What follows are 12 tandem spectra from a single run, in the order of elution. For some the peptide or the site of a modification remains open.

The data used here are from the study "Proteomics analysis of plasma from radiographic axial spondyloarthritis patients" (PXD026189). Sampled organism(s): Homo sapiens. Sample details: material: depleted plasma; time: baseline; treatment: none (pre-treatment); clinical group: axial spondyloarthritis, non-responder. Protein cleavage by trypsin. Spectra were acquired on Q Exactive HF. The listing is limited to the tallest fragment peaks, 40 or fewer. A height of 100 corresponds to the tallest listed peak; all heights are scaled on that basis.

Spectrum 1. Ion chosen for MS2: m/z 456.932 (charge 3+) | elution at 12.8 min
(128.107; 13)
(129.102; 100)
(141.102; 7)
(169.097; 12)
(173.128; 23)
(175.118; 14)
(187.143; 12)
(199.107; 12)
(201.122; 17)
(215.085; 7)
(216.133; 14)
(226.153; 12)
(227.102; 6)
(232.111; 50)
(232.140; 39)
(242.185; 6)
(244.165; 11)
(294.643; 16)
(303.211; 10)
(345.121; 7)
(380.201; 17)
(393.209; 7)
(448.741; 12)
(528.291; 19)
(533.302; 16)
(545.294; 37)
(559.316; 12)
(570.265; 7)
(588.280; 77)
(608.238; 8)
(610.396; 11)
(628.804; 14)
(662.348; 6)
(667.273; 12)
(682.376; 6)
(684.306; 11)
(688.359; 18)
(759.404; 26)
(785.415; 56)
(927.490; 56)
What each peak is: {"173.128": "a2", "175.118": "y1", "201.122": "b2", "303.211": "y2", "380.201": "y6^2+", "528.291": "y9^2+", "533.302": "y4", "610.396": "b6", "662.348": "y5", "759.404": "y6", "927.490": "y8"}
Peptide: VTIKPAPETEKR, 0.99
Intensity explained: 26% | Bonds covered: 8 of 11

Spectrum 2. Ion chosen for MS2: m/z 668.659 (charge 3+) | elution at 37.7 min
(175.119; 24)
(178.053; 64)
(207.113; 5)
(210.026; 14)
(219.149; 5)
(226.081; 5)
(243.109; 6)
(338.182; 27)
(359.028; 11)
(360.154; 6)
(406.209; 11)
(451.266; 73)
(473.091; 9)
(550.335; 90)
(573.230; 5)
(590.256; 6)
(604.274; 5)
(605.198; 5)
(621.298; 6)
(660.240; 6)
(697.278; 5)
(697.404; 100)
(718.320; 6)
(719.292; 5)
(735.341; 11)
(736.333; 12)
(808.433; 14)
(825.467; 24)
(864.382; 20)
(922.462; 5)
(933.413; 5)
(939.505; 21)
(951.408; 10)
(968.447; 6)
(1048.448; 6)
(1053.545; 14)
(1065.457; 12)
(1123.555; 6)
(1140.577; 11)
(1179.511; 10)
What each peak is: {"175.119": "y1", "243.109": "int. NQ", "338.182": "y2", "360.154": "b6-NH3^2+", "406.209": "b3", "451.266": "y3", "550.335": "y4", "590.256": "b10^2+", "604.274": "b5-NH3", "621.298": "b5", "697.404": "y5", "718.320": "b6-H2O", "719.292": "b6-NH3", "736.333": "b6", "808.433": "y6-NH3", "825.467": "y6", "864.382": "b7", "933.413": "b8-H2O", "939.505": "y7", "951.408": "b8", "1048.448": "b9-NH3", "1053.545": "y8", "1065.457": "b9", "1123.555": "y9-NH3", "1140.577": "y9", "1179.511": "b10"}
Peptide: KYNSQN[+0.9840]QSNNQFVLYR, 0.45; or KYNSQNQ[+0.9840]SNNQFVLYR, 0.40; or KYNSQ[+0.9840]NQSNNQFVLYR, 0.10
The peaks do not settle the modification site.

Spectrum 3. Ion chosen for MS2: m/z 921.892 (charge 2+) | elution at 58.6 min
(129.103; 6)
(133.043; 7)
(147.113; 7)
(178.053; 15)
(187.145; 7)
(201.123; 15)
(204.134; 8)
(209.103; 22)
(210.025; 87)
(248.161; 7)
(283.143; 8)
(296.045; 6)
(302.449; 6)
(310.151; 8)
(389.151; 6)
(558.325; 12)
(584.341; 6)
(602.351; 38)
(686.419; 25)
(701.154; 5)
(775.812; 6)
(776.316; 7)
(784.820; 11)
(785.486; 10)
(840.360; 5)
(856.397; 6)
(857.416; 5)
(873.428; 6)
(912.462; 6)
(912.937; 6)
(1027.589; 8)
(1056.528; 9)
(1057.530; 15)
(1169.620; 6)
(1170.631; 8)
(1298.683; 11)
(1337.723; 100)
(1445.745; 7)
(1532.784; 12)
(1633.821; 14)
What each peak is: {"129.103": "y1-H2O", "133.043": "C(cam) immonium", "147.113": "y1", "201.123": "a2", "248.161": "y2", "389.151": "b3", "584.341": "y6-H2O", "602.351": "y6"}
Peptide: DIC[+57.0215]EEQVNSLPGSITK, carrying an iron(III) ion in place of three protons (+52.911 Da) at an undetermined site, 0.40

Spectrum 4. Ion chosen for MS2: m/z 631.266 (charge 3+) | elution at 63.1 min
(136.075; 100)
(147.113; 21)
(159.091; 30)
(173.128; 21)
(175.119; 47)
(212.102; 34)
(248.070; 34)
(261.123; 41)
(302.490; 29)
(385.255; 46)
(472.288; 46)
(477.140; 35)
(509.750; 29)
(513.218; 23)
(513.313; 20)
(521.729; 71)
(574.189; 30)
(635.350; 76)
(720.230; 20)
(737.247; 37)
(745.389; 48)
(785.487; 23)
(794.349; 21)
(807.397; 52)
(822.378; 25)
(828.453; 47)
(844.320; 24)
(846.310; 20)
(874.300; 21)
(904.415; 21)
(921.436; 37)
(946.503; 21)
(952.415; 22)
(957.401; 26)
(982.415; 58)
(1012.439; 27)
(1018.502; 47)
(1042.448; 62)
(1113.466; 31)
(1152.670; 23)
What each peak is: none made
Peptide: no reliable match

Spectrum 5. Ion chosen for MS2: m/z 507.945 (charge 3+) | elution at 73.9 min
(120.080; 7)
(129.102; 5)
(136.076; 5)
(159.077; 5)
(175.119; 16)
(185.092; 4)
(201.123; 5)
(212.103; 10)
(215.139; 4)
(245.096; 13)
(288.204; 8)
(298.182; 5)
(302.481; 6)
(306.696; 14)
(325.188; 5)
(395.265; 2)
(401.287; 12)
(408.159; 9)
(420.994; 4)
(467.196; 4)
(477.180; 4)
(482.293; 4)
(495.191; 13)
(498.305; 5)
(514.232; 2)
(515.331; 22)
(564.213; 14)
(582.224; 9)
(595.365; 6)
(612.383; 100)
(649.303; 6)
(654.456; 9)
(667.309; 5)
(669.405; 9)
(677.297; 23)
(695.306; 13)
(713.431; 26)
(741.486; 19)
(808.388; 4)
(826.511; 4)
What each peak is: {"120.080": "F immonium", "175.119": "y1", "288.204": "y2", "298.182": "b3-NH3", "401.287": "y3"}
Peptide: KSVEVNFTESLLR, 0.15; or KAAEITVIHQTYF with an M+1 precursor, 0.10
More than one sequence is compatible with the scan.

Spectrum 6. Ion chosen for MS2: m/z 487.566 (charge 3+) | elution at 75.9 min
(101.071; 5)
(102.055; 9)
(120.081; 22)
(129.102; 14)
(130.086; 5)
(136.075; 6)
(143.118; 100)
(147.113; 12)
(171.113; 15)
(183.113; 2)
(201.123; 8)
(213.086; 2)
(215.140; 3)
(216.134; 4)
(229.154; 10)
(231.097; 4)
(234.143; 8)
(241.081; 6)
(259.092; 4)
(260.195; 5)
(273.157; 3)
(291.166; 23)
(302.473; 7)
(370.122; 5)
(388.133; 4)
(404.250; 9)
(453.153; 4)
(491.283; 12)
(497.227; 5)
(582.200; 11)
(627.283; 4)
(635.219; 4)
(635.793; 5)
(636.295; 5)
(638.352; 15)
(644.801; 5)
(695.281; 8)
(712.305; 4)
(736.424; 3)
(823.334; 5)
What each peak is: {"101.071": "Q immonium", "102.055": "E immonium", "120.081": "F immonium", "129.102": "y1-H2O", "130.086": "y1-NH3", "143.118": "a2", "147.113": "y1", "171.113": "b2", "183.113": "int. SL-H2O", "201.123": "int. SL", "216.134": "y2-H2O", "231.097": "int. EE-CO", "234.143": "y2", "241.081": "int. EE-H2O", "259.092": "int. EE", "273.157": "y3-H2O", "291.166": "y3", "404.250": "y4", "453.153": "b4", "491.283": "y5", "582.200": "b5", "638.352": "y6", "695.281": "b6", "823.334": "b7"}
Peptide: GLEEELQFSLGSK with an aluminium ion in place of three protons (+23.958 Da) (unlocalised), 0.90

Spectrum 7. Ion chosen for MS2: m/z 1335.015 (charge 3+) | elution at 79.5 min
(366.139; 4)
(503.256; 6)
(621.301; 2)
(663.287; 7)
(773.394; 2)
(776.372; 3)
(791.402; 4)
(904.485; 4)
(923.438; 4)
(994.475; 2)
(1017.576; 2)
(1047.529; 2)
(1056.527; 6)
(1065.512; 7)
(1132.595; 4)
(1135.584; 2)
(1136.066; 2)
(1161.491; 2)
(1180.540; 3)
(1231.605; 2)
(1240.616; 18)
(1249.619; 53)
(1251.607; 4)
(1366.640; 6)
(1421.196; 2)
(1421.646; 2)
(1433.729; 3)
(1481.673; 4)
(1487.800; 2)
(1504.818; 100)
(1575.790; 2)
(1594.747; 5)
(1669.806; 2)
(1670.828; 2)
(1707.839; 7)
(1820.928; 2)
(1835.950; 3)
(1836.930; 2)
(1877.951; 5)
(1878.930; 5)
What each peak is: {"1421.196": "b29^2+", "1669.806": "b19", "1835.950": "b21-H2O", "1836.930": "b21-NH3"}
Peptide: AAYSYRPGPGAGPGPAAGAALPDQSFLWNVFQRVDKDR, 0.30

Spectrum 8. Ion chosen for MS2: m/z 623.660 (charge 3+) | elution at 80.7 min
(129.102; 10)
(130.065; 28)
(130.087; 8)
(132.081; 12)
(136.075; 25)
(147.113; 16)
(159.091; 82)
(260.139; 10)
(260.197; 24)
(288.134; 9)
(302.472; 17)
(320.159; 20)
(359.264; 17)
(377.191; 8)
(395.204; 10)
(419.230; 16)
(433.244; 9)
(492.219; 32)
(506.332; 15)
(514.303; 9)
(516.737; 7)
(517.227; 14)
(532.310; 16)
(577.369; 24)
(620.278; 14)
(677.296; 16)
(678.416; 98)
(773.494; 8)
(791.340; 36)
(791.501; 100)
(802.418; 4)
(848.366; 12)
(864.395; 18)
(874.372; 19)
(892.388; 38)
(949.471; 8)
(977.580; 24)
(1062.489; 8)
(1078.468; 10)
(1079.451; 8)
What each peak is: {"129.102": "y1-H2O", "130.087": "y1-NH3", "136.075": "Y immonium", "147.113": "y1", "159.091": "W immonium", "260.139": "int. TW-CO", "260.197": "y2", "288.134": "int. TW", "320.159": "int. TAF", "359.264": "y3", "377.191": "b3", "419.230": "int. TAFV", "433.244": "int. LTAF", "492.219": "b4", "506.332": "y4", "577.369": "y5", "620.278": "b5", "677.296": "b6", "678.416": "y6", "773.494": "y7-H2O", "791.340": "b7", "791.501": "y7", "864.395": "a8", "874.372": "b8-H2O", "892.388": "b8", "977.580": "y8", "1078.468": "b9"}
Peptide: YGRN[+0.9840]QGNTWLTAFVLK, 0.90; or YGRNQ[+0.9840]GNTWLTAFVLK, 0.10
The peaks do not settle the modification site.
Intensity explained: 82% | Bonds covered: 13 of 15

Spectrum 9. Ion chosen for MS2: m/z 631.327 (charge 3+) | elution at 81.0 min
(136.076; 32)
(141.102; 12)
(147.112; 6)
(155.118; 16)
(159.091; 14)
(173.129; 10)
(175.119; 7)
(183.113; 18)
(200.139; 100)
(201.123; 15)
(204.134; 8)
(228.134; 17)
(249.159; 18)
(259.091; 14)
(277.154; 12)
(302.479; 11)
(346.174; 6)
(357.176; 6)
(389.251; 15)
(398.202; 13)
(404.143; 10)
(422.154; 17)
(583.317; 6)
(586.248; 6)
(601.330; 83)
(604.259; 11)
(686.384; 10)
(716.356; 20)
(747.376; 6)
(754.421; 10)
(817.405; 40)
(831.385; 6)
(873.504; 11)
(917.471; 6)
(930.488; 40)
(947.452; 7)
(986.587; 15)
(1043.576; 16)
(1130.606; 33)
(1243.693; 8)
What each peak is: {"136.076": "Y immonium", "147.112": "y1", "173.129": "int. LS-CO", "183.113": "int. LS-H2O", "200.139": "a2", "201.123": "int. LS", "204.134": "y2", "228.134": "b2", "249.159": "int. YL-CO", "259.091": "int. Q[+0.9840]E", "277.154": "int. YL", "357.176": "b3", "389.251": "y4", "398.202": "int. PDGK", "404.143": "int. Q[+0.9840]EY-H2O", "422.154": "int. Q[+0.9840]EY", "583.317": "y6-H2O", "601.330": "y6", "716.356": "y7", "817.405": "y8", "831.385": "b7-H2O", "930.488": "y9", "1043.576": "y10", "1130.606": "y11", "1243.693": "y12"}
Peptide: NIQ[+0.9840]EYLSILTDPDGKGK, 0.95
Intensity explained: 79% | Bonds covered: 12 of 16

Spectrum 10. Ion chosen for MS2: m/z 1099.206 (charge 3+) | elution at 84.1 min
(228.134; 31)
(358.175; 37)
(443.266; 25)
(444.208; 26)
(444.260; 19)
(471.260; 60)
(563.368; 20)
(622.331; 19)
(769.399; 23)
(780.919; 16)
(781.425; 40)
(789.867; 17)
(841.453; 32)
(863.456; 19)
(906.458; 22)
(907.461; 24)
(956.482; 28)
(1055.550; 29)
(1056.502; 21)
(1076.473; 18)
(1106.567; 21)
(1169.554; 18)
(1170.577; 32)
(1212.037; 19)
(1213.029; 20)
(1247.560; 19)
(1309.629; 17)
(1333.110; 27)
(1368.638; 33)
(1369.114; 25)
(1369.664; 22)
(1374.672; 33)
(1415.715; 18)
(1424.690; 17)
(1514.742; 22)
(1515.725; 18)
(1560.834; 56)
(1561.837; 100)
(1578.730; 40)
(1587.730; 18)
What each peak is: {"471.260": "b4", "563.368": "y4", "789.867": "y13^2+", "841.453": "y6", "956.482": "y7", "1055.550": "y8", "1056.502": "b9", "1170.577": "y9", "1374.672": "y11", "1578.730": "y13"}
Peptide: NVKENIQDN[+0.9840]ISLFSLGM[+15.9949]GFDVDYDFLKR with an M+1 precursor, 0.75; or N[+0.9840]VKENIQDNISLFSLGM[+15.9949]GFDVDYDFLKR with an M+1 precursor, 0.15

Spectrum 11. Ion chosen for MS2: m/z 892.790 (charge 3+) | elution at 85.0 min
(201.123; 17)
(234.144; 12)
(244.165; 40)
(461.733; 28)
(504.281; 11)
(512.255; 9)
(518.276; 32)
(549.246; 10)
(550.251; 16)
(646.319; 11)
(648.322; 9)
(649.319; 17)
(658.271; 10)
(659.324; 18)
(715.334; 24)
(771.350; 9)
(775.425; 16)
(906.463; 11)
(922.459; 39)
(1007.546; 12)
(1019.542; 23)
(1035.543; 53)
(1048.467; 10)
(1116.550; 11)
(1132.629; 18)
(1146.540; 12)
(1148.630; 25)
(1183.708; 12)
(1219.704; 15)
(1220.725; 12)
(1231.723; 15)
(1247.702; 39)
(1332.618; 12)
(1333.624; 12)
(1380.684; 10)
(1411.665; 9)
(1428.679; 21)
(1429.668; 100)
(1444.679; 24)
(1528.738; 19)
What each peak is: {"234.144": "y2", "461.733": "b7^2+", "512.255": "y4", "518.276": "b8^2+", "658.271": "int. PTDTQ[+0.9840]N", "659.324": "y5", "715.334": "y12^2+", "775.425": "b6", "922.459": "b7", "1007.546": "a8", "1035.543": "b8", "1116.550": "y9", "1148.630": "b9", "1183.708": "b10-CH4SO", "1219.704": "a10", "1247.702": "b10", "1332.618": "y11", "1333.624": "y11 13C", "1411.665": "y12-H2O", "1429.668": "y12", "1528.738": "y13"}
Peptide: FNRPFLM[+15.9949]IIVPTDTQ[+0.9840]NIFFMSK, 0.55; or FNRPFLM[+15.9949]IIVPTDTQN[+0.9840]IFFMSK, 0.30
The peaks do not settle the modification site.

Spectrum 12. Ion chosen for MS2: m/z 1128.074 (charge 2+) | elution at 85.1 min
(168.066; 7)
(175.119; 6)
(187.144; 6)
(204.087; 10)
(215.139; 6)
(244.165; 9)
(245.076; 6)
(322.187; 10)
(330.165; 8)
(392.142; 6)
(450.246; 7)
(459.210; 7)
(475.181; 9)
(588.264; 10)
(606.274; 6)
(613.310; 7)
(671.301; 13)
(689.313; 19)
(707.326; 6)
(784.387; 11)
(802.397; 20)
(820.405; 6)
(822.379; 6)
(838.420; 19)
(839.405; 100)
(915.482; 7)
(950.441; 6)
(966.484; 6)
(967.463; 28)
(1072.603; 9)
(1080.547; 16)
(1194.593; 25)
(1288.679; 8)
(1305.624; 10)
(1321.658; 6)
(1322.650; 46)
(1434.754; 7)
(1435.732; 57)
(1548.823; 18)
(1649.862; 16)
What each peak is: {"175.119": "y1", "187.144": "a2", "215.139": "b2", "245.076": "int. DE", "322.187": "y2", "330.165": "b3", "392.142": "int. DEF", "450.246": "y3", "459.210": "b4", "588.264": "b5-H2O", "606.274": "b5", "613.310": "y4", "689.313": "b6-H2O", "707.326": "b6", "802.397": "b7-H2O", "820.405": "b7", "822.379": "y6-NH3", "839.405": "y6", "915.482": "b8-H2O", "950.441": "y7-NH3", "967.463": "y7", "1080.547": "y8", "1194.593": "y9", "1288.679": "b11", "1305.624": "y10-NH3", "1322.650": "y10", "1435.732": "y11", "1548.823": "y12", "1649.862": "y13"}
Peptide: TLDEFTIIQNLQPQ[+0.9840]YQFR, 0.95
Intensity explained: 82% | Bonds covered: 15 of 17